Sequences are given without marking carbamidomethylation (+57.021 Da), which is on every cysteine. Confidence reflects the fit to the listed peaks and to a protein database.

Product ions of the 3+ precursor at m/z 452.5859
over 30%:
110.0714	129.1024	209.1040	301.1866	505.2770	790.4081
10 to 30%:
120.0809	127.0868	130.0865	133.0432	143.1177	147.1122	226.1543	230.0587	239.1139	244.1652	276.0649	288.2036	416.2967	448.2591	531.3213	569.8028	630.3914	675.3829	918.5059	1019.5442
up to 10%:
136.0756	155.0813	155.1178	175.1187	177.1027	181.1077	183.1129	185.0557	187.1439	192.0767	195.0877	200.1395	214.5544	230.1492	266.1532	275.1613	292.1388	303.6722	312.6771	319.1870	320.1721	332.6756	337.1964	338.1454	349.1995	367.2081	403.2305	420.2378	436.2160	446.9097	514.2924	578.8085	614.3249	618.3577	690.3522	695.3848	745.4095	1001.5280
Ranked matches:
1) KAHTKDGLGFGPK, probability 99%
Precursor error: +0.1 ppm
Cleavages seen: 12 of 12
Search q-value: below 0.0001
Source protein: Transgelin (DPMN_050046, A0A9D4CG07)
Protein positions: 134-146
Species: Dreissena polymorpha
Observed mass: 1354.736 Da
Residues the ladder does not order: none
Marked peaks: 110.0714: imm H | 120.0809: imm F | 127.0868: internal-GP-CO | 129.1024: y1-H2O+ | 130.0865: y1-NH3+ | 147.1122: y1+ | 155.0813: internal-GP | 181.1077: internal-AH-CO | 183.1129: b2-NH3+ | 200.1395: b2+ | 209.1040: internal-AH | 226.1543: y2-H2O+ | 230.1492: internal-TK | 239.1139: internal-HT | 244.1652: y2+ | 275.1613: b5-NH3++ | 301.1866: y3+ | 319.1870: b3-H2O+ | 320.1721: b3-NH3+ | 332.6756: b6-NH3++ | 337.1964: b3+ | 349.1995: internal-HTK-H2O | 367.2081: internal-HTK | 420.2378: b4-H2O+ | 446.9097: prec-NH3+++ | 448.2591: y4+ | 505.2770: y5+ | 569.8028: y11-H2O++ | 578.8085: y11++ | 614.3249: y12++ | 618.3577: y6+ | 675.3829: y7+ | 790.4081: y8+ | 918.5059: y9+ | 1001.5280: y10-H2O+ | 1019.5442: y10+

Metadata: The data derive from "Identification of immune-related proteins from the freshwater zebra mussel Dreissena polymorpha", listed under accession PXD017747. Sample: Dreissena polymorpha. For digestion, trypsin was used. Data were collected on Q Exactive HF.